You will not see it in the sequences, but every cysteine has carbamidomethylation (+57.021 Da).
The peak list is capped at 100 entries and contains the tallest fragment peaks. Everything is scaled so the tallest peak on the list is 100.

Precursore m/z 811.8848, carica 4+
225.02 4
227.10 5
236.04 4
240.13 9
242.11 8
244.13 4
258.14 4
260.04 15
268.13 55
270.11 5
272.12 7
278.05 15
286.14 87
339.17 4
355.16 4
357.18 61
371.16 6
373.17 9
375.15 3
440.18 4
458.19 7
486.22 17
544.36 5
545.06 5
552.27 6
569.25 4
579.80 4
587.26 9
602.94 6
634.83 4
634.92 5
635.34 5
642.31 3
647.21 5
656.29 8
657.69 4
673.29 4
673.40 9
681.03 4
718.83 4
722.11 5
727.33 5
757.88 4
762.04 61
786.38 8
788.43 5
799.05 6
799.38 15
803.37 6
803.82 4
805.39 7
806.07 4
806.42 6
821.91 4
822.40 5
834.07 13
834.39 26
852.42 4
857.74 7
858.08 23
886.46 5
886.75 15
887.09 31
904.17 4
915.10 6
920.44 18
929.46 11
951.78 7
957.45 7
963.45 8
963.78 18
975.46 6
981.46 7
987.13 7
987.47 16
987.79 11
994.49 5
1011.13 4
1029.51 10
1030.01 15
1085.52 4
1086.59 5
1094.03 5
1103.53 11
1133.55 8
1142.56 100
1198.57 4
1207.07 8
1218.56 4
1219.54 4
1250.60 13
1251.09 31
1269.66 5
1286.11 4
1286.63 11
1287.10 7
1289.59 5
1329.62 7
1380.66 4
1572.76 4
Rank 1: (+42.01)-ATAAETSASEPEAESKAGPKADGEEDEVKAAR
Conf.: secure
Close rivals: none in contention
Modified residues: acetylation on the N-terminus | Molecular formula: C132H214N38O57 | Calculated monoisotopic mass: 3243.5015 Da | Precursor error: +2.6 ppm | Share of listed intensity explained: 68% | Bond coverage: 20 of 31 | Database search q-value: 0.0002 | Stretches of unproven order: A1-A3, A13-E14, S15-K16, P19-K20, G23-E25, V28-R32
Fragment matches: 227.10 [internal EP]; 244.13 [internal TAA]; 258.14 [a3]; 268.13 [b3-H2O]; 272.12 [internal AAE]; 286.14 [b3]; 339.17 [b4-H2O]; 357.18 [b4]; 373.17 [internal TAAE]; 375.15 [internal SASE]; 486.22 [b5]; 544.36 [y5]; 552.27 [y10++]; 569.25 [b6-H2O]; 587.26 [b6]; 656.29 [b7-H2O]; 673.40 [y6]; 727.33 [b8-H2O]; 757.88 [y14++]; 762.04 [y22+++]; 786.38 [y15++]; 788.43 [y7]; 821.91 [y16++]; 822.40 [y16++ 13C]; 834.07 [y24+++]; 857.74 [y25+++]; 886.75 [y26+++]; 887.09 [y26+++ 13C]; 920.44 [y27+++]; 929.46 [y18++]; 963.45 [y28+++]; 963.78 [y28+++ 13C]; 987.13 [y29+++]; 1029.51 [y20++]; 1030.01 [y20++ 13C]; 1085.52 [y10-H2O]; 1094.03 [y21++]; 1103.53 [y10]; 1133.55 [y22-H2O++]; 1142.56 [y22++]; 1198.57 [y23-NH3++]; 1207.07 [y23++]; 1218.56 [y11]; 1250.60 [y24++]; 1251.09 [y24++ 13C]; 1286.11 [y25++]; 1289.59 [y12]; 1329.62 [y26++]

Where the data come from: The study covers Homo sapiens and Mus musculus. Digestion of the proteins employed trypsin. Which instrument? Q Exactive.